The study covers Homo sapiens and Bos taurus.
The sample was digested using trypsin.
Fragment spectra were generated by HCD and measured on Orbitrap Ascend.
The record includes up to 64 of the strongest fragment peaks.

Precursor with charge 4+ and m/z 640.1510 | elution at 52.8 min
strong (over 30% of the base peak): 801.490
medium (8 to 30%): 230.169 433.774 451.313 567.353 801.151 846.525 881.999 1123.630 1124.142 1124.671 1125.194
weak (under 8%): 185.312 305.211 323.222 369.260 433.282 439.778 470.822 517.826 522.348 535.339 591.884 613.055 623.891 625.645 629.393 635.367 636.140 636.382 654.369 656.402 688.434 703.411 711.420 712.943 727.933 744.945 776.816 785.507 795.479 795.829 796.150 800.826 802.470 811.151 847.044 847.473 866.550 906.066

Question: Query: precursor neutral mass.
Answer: Multiplying (m/z − 1.00728) by 4 gives a neutral mass of 2556.575 Da.

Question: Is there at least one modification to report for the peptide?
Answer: Yes, a TMTpro tag on the N-terminus, a TMTpro tag on K1, a TMTpro tag on K11 and a TMTpro tag on K12.

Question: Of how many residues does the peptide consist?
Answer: 12 amino acid residues.

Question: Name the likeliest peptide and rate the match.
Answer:
1. (tmtpro)-K(tmtpro)EPAVLELEGK(tmtpro)K(tmtpro) (99%)

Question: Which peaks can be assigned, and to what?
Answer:
  433.774 b2++
  451.313 y1+
  846.525 y10++
  567.353 b5++
  517.826 b4++
  591.884 y5++
  470.822 y3++
  688.434 b7++
  712.943 y7++
  305.211 intact tag
  656.402 y6++
  623.891 b6++
  866.550 b2+
  535.339 y4++
  369.260 b1++